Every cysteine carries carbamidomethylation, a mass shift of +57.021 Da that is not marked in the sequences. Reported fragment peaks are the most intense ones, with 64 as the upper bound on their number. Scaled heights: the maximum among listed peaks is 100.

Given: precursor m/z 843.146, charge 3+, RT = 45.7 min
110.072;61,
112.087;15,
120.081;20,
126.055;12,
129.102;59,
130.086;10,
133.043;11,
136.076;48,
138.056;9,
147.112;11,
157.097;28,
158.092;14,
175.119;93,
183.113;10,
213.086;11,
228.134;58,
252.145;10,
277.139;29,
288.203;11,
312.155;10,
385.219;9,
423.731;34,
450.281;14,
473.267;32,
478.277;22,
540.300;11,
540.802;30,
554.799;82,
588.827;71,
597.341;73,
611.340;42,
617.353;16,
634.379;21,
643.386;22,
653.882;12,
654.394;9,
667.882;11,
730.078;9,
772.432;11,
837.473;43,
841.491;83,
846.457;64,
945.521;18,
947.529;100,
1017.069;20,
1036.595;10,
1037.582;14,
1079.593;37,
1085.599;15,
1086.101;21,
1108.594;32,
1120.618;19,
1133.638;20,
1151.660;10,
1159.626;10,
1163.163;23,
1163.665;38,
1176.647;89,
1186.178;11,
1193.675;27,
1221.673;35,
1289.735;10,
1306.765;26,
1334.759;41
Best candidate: GVALHRPDVYLLPPAREQLNLR
Certainty: almost certain
Runners-up: none close
Mods: none
Elemental formula: C114H187N35O30
Calculated monoisotopic mass: 2526.4183 Da
Matched intensity: 84%
Measured neutral mass: 2526.416 Da
Stretches of unproven order: G1-V2, L4-H5, P7-D8, P13-R16, Q18-N20
Peak annotations: 947.53 y16^2 | 175.12 y1 | 1176.65 y10-NH3 | 841.49 y14^2 | 554.80 b10^2 | 597.34 y10^2 | 588.83 y10-NH3^2 | 846.46 b8 | 110.07 H immonium | 129.10 a2 | 228.13 b3 | 136.08 Y immonium | 837.47 precursor-NH3^3 | 611.34 b11^2 | 1334.76 b12 | 1079.59 y9-NH3 | 1221.67 b11 | 423.73 b8^2 | 473.27 b9^2 | 1108.59 b10 | 157.10 b2 | 1193.68 y10 | 1306.77 y11 | 478.28 b5 | 643.39 y5 | 634.38 b6 | 1086.10 y18-NH3^2 iso1 | 1017.07 y17-NH3^2 | 1120.62 b20^2 | 945.52 b9 | 617.35 b6-NH3 | 112.09 R-NH3 immonium | 1085.60 y18-NH3^2 | 450.28 a5 | 158.09 y1-NH3 | 653.88 y11^2 | 667.88 b12^2 | 540.30 y9-NH3^2 | 772.43 y6 | 288.20 y2 | 213.09 internal PD | 1186.18 y20^2 | 312.16 internal PDV | 1289.74 y11-NH3 | 385.22 y3-NH3

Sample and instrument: Biological source: Homo sapiens. Sample conditions: material: peripheral blood mononuclear cell culture supernatant; treatment: untreated control; extract: secreted proteins; method: Q Exactive shotgun proteomics. The protease used was trypsin. Tandem mass spectra were obtained by HCD.